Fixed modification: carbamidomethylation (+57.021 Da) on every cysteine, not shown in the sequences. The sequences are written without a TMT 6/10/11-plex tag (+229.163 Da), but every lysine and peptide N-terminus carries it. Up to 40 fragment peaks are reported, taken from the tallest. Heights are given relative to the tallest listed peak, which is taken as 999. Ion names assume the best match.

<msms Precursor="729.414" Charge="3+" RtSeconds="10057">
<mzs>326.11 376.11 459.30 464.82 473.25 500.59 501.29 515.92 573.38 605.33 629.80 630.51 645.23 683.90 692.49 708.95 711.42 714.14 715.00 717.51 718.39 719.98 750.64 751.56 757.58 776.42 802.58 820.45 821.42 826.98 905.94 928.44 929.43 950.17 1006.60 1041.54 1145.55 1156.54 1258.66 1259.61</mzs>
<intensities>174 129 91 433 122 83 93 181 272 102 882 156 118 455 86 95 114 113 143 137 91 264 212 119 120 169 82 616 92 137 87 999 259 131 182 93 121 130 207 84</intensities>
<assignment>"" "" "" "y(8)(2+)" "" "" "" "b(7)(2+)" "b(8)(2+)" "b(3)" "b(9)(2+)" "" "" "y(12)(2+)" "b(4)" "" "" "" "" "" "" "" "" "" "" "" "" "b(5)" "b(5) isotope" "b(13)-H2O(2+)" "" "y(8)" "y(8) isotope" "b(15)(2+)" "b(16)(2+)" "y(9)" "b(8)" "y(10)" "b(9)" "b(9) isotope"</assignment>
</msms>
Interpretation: LVYSQPLDLPESVEVIR
Posterior probability: 90%
PTMs: only the fixed ones
Theoretical neutral mass: 2185.2197 Da
Explained intensity: 67%
Bond coverage: 8 of 16
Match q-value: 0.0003
From protein: DmX-like protein 2 (DMXL2, Q8TDJ6)
Measured neutral mass: 2185.220 Da
Residues whose order the peaks leave open: L1-Y3, P6-L7, P10-V15

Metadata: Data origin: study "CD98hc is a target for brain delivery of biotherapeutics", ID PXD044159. This one is from Homo sapiens. enzyme=trypsin. The measurements used Orbitrap Fusion as the mass spectrometer and CID for fragmentation. Expect fragment mass errors of up to 0.5 m/z.